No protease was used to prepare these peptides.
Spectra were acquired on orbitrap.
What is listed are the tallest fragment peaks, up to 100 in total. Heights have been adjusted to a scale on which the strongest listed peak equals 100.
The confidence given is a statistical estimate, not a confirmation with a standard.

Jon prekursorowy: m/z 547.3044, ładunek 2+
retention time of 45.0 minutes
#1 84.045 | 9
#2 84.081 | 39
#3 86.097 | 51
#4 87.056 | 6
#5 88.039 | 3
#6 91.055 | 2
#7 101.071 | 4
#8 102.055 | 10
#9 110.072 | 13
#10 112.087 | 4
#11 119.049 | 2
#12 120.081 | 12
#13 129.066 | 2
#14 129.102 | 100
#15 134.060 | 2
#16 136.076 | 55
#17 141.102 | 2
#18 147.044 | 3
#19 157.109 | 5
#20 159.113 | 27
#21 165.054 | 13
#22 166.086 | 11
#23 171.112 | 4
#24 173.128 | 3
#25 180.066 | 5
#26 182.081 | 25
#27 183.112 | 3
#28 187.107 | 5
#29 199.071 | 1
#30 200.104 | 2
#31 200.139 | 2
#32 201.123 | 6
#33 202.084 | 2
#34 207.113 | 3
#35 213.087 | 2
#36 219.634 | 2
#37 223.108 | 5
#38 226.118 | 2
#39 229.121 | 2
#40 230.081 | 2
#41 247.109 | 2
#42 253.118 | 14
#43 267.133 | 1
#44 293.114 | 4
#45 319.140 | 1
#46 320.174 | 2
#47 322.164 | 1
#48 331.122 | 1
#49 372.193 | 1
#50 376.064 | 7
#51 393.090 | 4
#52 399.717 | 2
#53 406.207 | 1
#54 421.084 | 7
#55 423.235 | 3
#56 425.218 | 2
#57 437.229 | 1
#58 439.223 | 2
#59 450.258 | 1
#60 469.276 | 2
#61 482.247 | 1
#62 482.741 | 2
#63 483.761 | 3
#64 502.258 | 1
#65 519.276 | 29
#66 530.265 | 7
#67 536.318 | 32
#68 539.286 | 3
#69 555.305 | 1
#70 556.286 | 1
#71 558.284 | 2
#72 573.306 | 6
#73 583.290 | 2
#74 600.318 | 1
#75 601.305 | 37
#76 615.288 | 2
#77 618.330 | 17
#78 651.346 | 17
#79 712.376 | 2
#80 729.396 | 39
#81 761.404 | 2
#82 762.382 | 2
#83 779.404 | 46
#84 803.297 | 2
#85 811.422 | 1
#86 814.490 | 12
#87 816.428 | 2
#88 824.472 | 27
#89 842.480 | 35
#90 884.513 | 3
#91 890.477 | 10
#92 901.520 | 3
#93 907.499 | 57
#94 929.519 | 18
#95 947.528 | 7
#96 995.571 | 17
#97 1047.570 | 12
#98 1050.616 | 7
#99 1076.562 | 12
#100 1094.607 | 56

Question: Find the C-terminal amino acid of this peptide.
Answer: Phenylalanine, i.e. F.

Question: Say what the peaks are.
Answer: 907.499 = y7 | 86.097 = imm(L/I) | 779.404 = y6 | 84.081 = imm(K-NH3) | 536.318 = y4 | 159.113 = a2 | 651.346 = y5 | 120.081 = imm(F) | 166.086 = y1 | 890.477 = y7-NH3 | 84.045 = imm(Q-NH3) | 187.107 = b2 | 101.071 = imm(Q) | 112.087 = imm(R-NH3) | 88.039 = imm(D) | 423.235 = y3 | 762.382 = y6-NH3 | 558.284 = b5 | 267.133 = y2 | 406.207 = y3-NH3

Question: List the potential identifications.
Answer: SVKQDIRTF
ID confidence: 99%

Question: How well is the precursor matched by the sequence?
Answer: With a calculated m/z of 547.3037, the error comes to +1.4 ppm.

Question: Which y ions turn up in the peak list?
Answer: y1, y2, y3, y4, y5, y6 and y7.